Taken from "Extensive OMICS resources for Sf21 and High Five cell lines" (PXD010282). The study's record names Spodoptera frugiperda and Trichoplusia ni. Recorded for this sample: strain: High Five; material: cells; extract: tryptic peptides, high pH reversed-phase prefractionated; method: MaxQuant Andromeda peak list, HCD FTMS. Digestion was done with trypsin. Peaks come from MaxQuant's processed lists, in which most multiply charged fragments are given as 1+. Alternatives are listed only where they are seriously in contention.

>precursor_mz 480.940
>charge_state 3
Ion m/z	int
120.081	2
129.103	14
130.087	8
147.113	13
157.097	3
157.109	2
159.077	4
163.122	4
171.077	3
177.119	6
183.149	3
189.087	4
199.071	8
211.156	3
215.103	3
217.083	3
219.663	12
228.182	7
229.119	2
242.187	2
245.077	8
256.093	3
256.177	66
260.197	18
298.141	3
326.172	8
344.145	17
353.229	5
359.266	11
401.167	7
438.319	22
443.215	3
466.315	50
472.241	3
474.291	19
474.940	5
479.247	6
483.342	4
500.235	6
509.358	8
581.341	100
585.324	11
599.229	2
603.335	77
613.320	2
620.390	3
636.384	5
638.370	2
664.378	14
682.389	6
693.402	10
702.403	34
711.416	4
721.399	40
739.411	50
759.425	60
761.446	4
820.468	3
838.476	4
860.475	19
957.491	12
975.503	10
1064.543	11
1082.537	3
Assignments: 147.11 [y1], 260.20 [y2], 359.27 [y3], 474.29 [y4], 603.34 [y5], 702.40 [y6], 759.43 [y7], 860.48 [y8], 975.50 [y9], 256.18 [b2], 353.23 [b3], 177.12 [b3^2+], 466.32 [b4], 581.34 [b5], 682.39 [b6], 739.41 [b7], 838.48 [b8], 129.10 [y1-18], 130.09 [y1-17], 242.19 [y2-18], 585.32 [y5-18], 957.49 [y9-18], 479.25 [y9-18^2+], 120.08 [b2-17^2+], 664.38 [b6-18], 721.40 [b7-18], 820.47 [b8-18], 1064.54 [b10-18], 228.18 [a2], 438.32 [a4], 711.42 [a7], 474.94 [precursor-18^3+], 157.10 [internal GV], 159.08 [internal TG], 189.09 [internal DT-28], 199.07 [internal DT-18], 215.10 [internal DV], 217.08 [internal DT], 229.12 [internal ID], 245.08 [internal ED], 326.17 [internal PID], 344.15 [internal VED], 401.17 [internal GVED], 443.22 [internal VEDV]
Peptide: RVPIDTGVEDVLK
Confidence: high, 99%
Modifications: none
Chemical formula: C63H109N17O21
Calculated monoisotopic mass: 1439.7984 Da
Share of listed intensity explained: 90%
Bonds covered: 11 of 12
From protein: 39S ribosomal protein L37, mitochondrial (LOC113504867, A0A7E5WS78)
Location: 26-38
Organism: Trichoplusia ni
Measured neutral mass: 1439.798 Da
Order not fixed by the main ion series: R1-V2